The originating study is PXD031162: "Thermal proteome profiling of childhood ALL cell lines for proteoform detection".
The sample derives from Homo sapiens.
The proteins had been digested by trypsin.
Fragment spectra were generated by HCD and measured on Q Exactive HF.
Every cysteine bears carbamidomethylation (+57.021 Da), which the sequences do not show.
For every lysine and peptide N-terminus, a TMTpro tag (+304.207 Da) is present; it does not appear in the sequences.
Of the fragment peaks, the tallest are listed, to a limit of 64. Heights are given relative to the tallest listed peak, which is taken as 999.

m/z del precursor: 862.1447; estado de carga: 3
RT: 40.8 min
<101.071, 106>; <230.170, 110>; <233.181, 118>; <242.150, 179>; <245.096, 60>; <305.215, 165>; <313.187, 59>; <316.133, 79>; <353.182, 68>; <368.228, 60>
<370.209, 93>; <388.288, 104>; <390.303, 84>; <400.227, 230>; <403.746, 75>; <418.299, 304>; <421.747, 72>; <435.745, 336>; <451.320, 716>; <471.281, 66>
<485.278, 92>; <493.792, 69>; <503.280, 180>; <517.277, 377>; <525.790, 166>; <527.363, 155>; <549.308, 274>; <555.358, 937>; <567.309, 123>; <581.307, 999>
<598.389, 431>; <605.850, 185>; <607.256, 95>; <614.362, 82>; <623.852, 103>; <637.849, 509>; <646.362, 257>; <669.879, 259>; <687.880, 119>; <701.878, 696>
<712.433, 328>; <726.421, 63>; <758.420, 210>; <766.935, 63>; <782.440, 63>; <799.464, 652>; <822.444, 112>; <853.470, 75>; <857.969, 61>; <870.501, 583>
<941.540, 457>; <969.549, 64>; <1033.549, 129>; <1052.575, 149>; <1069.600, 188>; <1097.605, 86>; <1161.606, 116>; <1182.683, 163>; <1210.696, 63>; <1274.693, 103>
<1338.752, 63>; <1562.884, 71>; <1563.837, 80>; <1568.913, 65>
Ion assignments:
581.307,b(7)²⁺
555.358,b(2)
451.320,y(1)
701.878,b(9)²⁺
799.464,y(4)
870.501,y(5)
637.849,b(8)²⁺
941.540,y(6)
598.389,y(2)
517.277,b(6)²⁺
435.745,b(5)²⁺
712.433,y(3)
418.299,b(1)
400.227,b(4)²⁺
758.420,b(10)²⁺
1069.600,y(7)
242.150,int(QL)
305.215,tag ion
1182.683,y(8)
527.363,a(2)
1052.575,y(7)-NH3
1033.549,b(6)
1161.606,b(7)
822.444,b(11)²⁺
101.071,immonium Q
1274.693,b(8)
607.256,int(PM[Oxidation]AYQ)
370.209,int(QLQ)
1097.605,b(7)-CH4SO
390.303,a(1)
316.133,int(PM[Oxidation]A)
853.470,y(5)-NH3
969.549,b(6)-CH4SO
1338.752,b(9)-CH4SO
782.440,y(4)-NH3
1210.696,b(8)-CH4SO
857.969,b(12)²⁺
245.096,int(PM[Oxidation])
313.187,int(LQA)
Best candidate: IHPM[Oxidation]AYQLQLQAASNFK
Confidence: secure
PTMs: oxidation on M4
Formula: C105[13C]14H188N26[15N]4O31S
Monoisotopic mass: 2583.4129 Da
Share of listed intensity explained: 78%
Bond coverage: 15 of 16
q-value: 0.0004
Protein match: Casein kinase II subunit beta (CSNK2B, P67870)
Location: 192-208
Taxon: Homo sapiens
Stretches of unproven order: P3-M4